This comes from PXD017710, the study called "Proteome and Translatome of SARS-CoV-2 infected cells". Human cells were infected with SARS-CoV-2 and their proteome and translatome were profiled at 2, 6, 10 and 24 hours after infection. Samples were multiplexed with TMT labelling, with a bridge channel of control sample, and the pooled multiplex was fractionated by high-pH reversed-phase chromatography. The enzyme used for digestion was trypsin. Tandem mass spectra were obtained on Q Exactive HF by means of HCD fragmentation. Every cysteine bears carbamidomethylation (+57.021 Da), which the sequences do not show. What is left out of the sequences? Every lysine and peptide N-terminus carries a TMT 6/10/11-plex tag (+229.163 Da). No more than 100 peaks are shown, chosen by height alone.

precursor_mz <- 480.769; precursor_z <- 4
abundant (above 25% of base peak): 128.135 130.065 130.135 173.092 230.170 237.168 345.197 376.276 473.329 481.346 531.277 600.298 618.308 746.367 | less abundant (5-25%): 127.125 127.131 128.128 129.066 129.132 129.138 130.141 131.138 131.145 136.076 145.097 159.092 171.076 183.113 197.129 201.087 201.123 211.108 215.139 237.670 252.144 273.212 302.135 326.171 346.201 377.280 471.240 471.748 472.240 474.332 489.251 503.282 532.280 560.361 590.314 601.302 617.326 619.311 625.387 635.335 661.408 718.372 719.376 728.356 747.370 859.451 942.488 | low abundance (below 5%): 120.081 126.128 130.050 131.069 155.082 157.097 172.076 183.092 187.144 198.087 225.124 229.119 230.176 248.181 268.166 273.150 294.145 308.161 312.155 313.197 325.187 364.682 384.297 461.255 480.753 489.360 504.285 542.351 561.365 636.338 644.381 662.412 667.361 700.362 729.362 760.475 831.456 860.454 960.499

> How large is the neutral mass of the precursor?
Mass (neutral) 1919.047 Da, computed as (m/z − 1.00728) × 4.

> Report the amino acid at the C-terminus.
K, lysine.

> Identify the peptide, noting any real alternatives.
DWSQITAEVTSPK
Assignment confidence: high
Could also be: none

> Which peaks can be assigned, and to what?
126.128: tag reporter | 127.125: tag reporter | 127.131: tag reporter | 128.128: tag reporter | 128.135: tag reporter | 129.132: tag reporter | 129.138: tag reporter | 130.135: tag reporter | 130.141: tag reporter | 131.138: tag reporter | 131.145: tag reporter | 145.097: int(TA-CO) | 155.082: int(TA-H2O) | 159.092: W immonium | 173.092: int(TA) | 183.113: int(VT-H2O) | 187.144: int(IT-CO) | 197.129: int(IT-H2O) | 201.087: int(AE) | 201.123: int(VT) | 211.108: int(EV-H2O) | 215.139: int(IT) | 229.119: int(EV) | 230.170: cleaved tag | 237.168: y2++ | 237.670: y2++ isotope | 302.135: int(TAE) | 345.197: b1 | 346.201: b1 isotope | 376.276: y1 | 377.280: y1 isotope | 473.329: y2 | 474.332: y2 isotope | 503.282: a2 | 504.285: a2 isotope | 531.277: b2 | 532.280: b2 isotope | 542.351: y3-H2O | 560.361: y3 | 561.365: y3 isotope | 590.314: a3 | 600.298: b3-H2O | 601.302: b3-H2O isotope | 618.308: b3 | 619.311: b3 isotope | 644.381: y4-NH3 | 661.408: y4 | 662.412: y4 isotope | 718.372: a4 | 719.376: a4 isotope | 728.356: b4-H2O | 729.362: b4-H2O isotope | 746.367: b4 | 747.370: b4 isotope | 760.475: y5 | 831.456: a5 | 859.451: b5 | 860.454: b5 isotope | 942.488: b6-H2O | 960.499: b6

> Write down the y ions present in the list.
y1, y2, y3, y4 and y5.

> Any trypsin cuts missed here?
Missed cleavages: none.

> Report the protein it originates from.
Villin-1 (VIL1, P09327), residues 737 to 749.